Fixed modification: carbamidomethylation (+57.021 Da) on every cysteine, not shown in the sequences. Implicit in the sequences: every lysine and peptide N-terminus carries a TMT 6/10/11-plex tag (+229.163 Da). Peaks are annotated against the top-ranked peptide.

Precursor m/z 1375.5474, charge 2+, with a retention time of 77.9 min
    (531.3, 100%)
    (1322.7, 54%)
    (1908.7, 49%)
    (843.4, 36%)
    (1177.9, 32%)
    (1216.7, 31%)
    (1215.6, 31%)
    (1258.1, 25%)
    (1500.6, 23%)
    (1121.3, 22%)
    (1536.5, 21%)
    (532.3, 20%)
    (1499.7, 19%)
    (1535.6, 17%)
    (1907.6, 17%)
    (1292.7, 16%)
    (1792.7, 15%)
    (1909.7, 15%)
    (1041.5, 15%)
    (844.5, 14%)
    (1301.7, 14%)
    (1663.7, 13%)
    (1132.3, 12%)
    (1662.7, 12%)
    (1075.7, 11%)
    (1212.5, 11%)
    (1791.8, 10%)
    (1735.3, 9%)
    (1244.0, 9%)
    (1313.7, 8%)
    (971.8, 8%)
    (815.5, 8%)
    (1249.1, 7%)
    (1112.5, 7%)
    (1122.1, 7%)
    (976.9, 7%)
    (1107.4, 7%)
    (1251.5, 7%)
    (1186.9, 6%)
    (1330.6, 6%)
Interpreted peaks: b3 (531.3) | b6 (843.4) | b17++ (1177.9) | b9 (1215.6) | b16++ (1121.3) | y11 isotope (1536.5) | b3 isotope (532.3) | b11 (1499.7) | y11 (1535.6) | y14 (1907.6) | b6 isotope (844.5) | b12 isotope (1663.7) | b12 (1662.7) | b13 (1791.8) | a6 (815.5) | y9 (1251.5)
Best candidate: VSDPSQPCDFHYECECICSM
Confidence in the match: probable, 90%
Molecular formula: C110[13C]4H169N28[15N]O40S5; Mass error: +0.5 ppm; Explained intensity: 50%; Protein match: Mucin-5B (MUC5B, Q9HC84); Residues: 5058-5077; Order taken from the database: V1-D3, P4-Q6, P7-D9, F10-H11, C14-C16, C18-M20

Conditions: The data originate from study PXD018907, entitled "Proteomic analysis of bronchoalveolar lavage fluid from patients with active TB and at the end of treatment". Derived from Homo sapiens. Sample conditions: material: bronchoalveolar lavage fluid supernatant; mixed groups: active TB pretreatment and end of treatment in one TMT set; extract: albumin and IgG depleted, C18 StageTip fractionated peptides; fraction: fraction 2. Proteins were digested with trypsin. Fragmentation: CID; instrument: Orbitrap Fusion Lumos. Fragment m/z values are accurate only to about 0.5.